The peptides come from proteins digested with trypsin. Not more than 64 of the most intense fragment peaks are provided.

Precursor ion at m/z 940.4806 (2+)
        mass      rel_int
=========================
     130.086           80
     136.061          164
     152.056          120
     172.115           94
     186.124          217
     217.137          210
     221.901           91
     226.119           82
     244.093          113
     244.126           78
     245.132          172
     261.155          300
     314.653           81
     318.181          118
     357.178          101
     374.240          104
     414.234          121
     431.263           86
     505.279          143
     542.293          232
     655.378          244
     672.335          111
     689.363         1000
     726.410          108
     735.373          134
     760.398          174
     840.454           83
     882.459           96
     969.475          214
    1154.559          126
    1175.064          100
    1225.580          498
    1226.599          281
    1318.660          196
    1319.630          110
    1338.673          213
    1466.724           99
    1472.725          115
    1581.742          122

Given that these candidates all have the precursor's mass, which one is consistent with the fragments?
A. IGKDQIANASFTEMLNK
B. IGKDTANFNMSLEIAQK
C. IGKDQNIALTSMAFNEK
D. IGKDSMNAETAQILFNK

IGKDQIANASFTEMLNK, listed as A.

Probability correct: 99%
Ion assignments: y1-NH3 (130.086) | int GK (186.124) | int ML-CO (217.137) | int DQ (244.093) | y2-NH3 (244.126) | int ML (245.132) | y2 (261.155) | int DQI (357.178) | y3 (374.240) | b4 (414.234) | y4 (505.279) | b5 (542.293) | b6 (655.378) | b7 (726.410) | y6 (735.373) | b8 (840.454) | y8 (969.475) | y10 (1154.559) | y11 (1225.580) | y12 (1338.673) | y13 (1466.724) | y14 (1581.742)